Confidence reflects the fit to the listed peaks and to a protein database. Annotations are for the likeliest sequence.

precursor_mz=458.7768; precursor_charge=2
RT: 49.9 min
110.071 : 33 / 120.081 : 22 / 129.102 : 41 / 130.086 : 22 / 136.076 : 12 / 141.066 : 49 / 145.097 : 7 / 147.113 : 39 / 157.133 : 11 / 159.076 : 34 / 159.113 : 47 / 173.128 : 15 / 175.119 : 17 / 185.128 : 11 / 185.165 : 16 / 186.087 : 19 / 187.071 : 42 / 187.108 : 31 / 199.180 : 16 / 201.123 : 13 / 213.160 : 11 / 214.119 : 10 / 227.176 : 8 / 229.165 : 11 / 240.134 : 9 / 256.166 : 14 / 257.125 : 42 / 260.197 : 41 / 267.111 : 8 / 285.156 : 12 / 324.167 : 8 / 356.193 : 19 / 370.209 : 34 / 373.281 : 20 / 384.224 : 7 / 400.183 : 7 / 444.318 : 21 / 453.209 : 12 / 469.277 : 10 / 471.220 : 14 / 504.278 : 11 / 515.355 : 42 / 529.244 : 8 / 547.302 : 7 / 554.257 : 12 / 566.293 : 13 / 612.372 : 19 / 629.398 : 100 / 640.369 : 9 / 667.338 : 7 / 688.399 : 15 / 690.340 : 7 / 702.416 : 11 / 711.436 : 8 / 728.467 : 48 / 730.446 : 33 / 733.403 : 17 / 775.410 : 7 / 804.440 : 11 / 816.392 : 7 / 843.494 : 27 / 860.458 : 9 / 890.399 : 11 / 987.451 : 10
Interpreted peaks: none
Ranking: unidentified
Precursor neutral mass: 915.539 Da

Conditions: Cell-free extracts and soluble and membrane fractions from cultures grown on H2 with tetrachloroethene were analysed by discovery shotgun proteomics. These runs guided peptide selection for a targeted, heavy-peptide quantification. Enzymatic digestion was performed using trypsin. The mass spectrometer was Orbitrap Exploris 480.